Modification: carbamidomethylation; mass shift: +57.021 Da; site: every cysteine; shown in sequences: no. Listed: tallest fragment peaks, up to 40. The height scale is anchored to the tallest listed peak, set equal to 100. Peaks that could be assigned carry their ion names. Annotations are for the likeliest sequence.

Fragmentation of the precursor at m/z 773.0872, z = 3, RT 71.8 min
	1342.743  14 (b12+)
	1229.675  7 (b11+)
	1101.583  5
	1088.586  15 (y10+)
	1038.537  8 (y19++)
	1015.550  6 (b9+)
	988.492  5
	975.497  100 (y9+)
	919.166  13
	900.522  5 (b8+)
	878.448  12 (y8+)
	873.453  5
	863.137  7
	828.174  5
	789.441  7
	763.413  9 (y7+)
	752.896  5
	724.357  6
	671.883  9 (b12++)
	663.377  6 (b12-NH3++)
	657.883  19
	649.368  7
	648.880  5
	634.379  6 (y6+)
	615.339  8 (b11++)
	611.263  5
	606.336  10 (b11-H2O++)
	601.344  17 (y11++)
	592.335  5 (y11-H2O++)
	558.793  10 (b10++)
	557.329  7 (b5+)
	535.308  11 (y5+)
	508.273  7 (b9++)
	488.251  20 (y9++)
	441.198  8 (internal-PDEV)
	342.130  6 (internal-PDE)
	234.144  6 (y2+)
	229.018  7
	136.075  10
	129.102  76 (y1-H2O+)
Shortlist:
  KLSLDNTKDTLLPDEVSTLSK [secure]
Formula: C100H173N25O37
Monoisotopic mass: 2316.2424 Da
Precursor error: -1.1 ppm
Share of listed intensity explained: 78%
Cleavages seen: 12 of 20
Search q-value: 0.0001
Source protein: Reticulon-4 (RTN4, Q9NQC3)
Order not fixed by the main ion series: K1-L2, S3-D5, N6-K8, S17-L19, S20-K21

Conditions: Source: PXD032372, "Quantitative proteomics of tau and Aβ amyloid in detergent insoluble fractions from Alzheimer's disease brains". The sample analysed here came from Homo sapiens. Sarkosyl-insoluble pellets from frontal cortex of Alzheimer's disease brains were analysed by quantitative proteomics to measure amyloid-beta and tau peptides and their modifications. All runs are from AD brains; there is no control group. Conditions of this sample: material: frontal cortex; clinical group: Alzheimer's disease. Digest: Lys-N. Tandem mass spectra were obtained on Orbitrap Eclipse by means of HCD fragmentation.